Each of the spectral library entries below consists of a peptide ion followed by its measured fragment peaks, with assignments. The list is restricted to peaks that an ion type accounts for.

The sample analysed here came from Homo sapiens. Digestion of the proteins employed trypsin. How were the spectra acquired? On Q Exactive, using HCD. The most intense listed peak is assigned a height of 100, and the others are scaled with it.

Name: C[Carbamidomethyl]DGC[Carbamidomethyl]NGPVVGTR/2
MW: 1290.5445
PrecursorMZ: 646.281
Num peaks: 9
133.0430 78 a_1
158.0923 57 y_1-NH3
175.1189 39 y_1
314.6928 27 y_6++
333.1881 81 y_3
432.2570 100 y_4
531.3239 38 y_5
628.3770 38 y_6
685.3995 41 y_7
How sure: 99%

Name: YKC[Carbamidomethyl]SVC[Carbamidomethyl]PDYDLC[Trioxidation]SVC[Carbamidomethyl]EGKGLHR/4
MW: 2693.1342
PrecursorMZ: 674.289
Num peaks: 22
204.1340 27 y_5+++
292.1656 22 b_2
312.1768 22 y_2
329.1280 34 internal C[Carbamidomethyl]SV-H2O
347.1385 46 internal C[Carbamidomethyl]SV
478.7397 71 y_8++
482.2848 63 y_4
491.1782 100 internal PDYD
507.1654 20 internal C[Carbamidomethyl]SVC[Carbamidomethyl]
528.2712 36 y_9++
571.7902 76 y_10++
604.2606 35 internal PDYDL
638.2985 23 b_5
647.2867 44 y_11++
667.3994 56 y_6
798.3231 30 b_6
842.8765 24 y_14++
940.4062 21 y_16-NH3++
948.9153 28 y_16++
949.4127 58 y_16++ iso1
956.4803 71 y_8
1142.5552 32 y_10
How sure: 90%